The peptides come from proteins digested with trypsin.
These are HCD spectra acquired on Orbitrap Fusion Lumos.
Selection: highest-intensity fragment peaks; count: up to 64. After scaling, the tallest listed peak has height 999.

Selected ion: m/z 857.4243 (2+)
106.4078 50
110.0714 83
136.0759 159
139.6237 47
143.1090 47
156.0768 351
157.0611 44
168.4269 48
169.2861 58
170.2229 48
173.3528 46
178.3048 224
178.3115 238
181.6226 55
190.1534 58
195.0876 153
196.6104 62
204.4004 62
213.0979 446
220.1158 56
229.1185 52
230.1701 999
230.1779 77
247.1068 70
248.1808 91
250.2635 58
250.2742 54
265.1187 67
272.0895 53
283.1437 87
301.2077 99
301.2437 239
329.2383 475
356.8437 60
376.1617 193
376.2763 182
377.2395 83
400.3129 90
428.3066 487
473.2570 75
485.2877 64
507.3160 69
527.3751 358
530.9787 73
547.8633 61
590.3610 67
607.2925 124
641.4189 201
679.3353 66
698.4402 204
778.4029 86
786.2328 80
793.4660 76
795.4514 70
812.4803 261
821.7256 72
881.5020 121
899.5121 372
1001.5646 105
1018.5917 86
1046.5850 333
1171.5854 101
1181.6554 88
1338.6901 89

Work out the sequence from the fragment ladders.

Precursor neutral mass is 1712.834 Da (m/z 857.4243, charge state 2+).

y-ion series, C-terminus onward, starting at 19.018 (water plus a proton):
y1 156.0768: +137.0590 = H
y2 213.0979: +57.0211 = G
y3 376.1617: +163.0638 = Y
Delta (MH+ - last y): 1337.68 = residues not identified by this step

From the N-terminus, the b series, with one proton (1.007) as its origin:
b1 329.2383: +328.2310 = V with the terminal +229.16
b2 428.3066: +99.0683 = V
b3 527.3751: +99.0685 = V
b4 641.4189: +114.0438 = N
b5 698.4402: +57.0213 = G
b6 812.4803: +114.0401 = N
b7 899.5121: +87.0318 = S
b8 1046.5850: +147.0729 = F
b10 1338.6901: +292.1051 = a gap that may be E + Y (this step gives no order)
Going from the last b ion to the whole peptide (MH+ minus water): 357.14 = residues not identified by this step

Result: (tmt)-VVVNGNSF(292.1051 Da)YGH, incomplete where a mass is shown.

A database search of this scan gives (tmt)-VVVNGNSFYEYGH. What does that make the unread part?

Gap 292.1051 -> YE (292.106)
The peptide's calculated mass is 1712.836 Da.

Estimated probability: 99%
Explained peaks: 230.1701 intact tag; 428.3066 b2+; 329.2383 b1+; 213.0979 y2+; 899.5121 b7+; 527.3751 b3+; 156.0768 y1+; 1046.5850 b8+; 812.4803 b6+; 301.2437 a1+; 698.4402 b5+; 641.4189 b4+; 376.1617 y3+; 136.0759 Y immonium; 195.0876 y2-H2O+; 881.5020 b7-H2O+; 400.3129 a2+; 1338.6901 b10+; 1018.5917 a8+; 110.0714 H immonium; 795.4514 b6-NH3+